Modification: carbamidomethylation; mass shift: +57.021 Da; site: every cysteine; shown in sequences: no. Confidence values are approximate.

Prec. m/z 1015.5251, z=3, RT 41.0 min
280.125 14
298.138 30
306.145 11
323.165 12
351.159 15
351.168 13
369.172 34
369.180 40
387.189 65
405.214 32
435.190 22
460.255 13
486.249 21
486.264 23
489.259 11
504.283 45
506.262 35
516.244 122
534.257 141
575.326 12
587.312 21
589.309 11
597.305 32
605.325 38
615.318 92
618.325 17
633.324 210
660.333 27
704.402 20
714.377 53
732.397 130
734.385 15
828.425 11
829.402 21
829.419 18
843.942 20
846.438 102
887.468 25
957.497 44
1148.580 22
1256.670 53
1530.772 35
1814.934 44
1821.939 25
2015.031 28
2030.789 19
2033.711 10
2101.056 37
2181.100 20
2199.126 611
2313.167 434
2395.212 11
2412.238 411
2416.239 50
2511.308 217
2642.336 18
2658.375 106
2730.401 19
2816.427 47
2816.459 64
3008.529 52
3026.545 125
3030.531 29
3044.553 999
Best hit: EVSAFVVNPSTVQRPNPPTDAQLTAFMK
Estimated confidence: 0.90
Lower-ranked matches: n/a
Mods: none | Calculated monoisotopic mass: 3043.5437 Da | Intensity explained: 83% | Backbone bonds with an ion: 13 of 27 | From protein: Parvulin-like PPIase (CCNA_01971, A0A0H3C975) | Residues: 198-225 | Organism: Caulobacter vibrioides
Marked peaks:
m/z 298.138: b3-H2O
m/z 306.145: internal SAF
m/z 369.180: b4-H2O
m/z 387.189: b4
m/z 405.214: internal VSAF
m/z 460.255: internal FVVN
m/z 506.262: a5
m/z 516.244: b5-H2O
m/z 534.257: b5
m/z 597.305: y5
m/z 615.318: b6-H2O
m/z 633.324: b6
m/z 660.333: y12^2+
m/z 704.402: a7
m/z 714.377: b7-H2O
m/z 732.397: b7
m/z 828.425: b8-H2O
m/z 829.402: b8-NH3
m/z 843.942: y15^2+
m/z 846.438: b8
m/z 957.497: y17^2+
m/z 1148.580: y21-NH3^2+
m/z 1530.772: y14
m/z 1814.934: y16
m/z 2015.031: y18
m/z 2181.100: y20-H2O
m/z 2199.126: y20
m/z 2313.167: y21
m/z 2395.212: y22-NH3
m/z 2412.238: y22
m/z 2511.308: y23
m/z 2658.375: y24
m/z 2816.427: y26
m/z 3044.553: precursor

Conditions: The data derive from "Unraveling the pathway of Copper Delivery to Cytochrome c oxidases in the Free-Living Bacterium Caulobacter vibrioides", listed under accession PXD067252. The sample was obtained from Caulobacter vibrioides NA1000. The study examines how Caulobacter vibrioides delivers copper to its aa3-type and cbb3-type cytochrome c oxidases, including the roles of the FixI ATPase, the PccA chaperone, CtaG and the outer membrane receptor TccA. Label-free proteomics compared whole-cell proteomes of wild type and Cu-trafficking or oxidase mutants, and of cells grown aerobically or microaerobically in PYE medium. Sample details: strain: NA1000; material: whole cells. Enzyme used for proteolysis: trypsin. Data acquired on timsTOF Pro.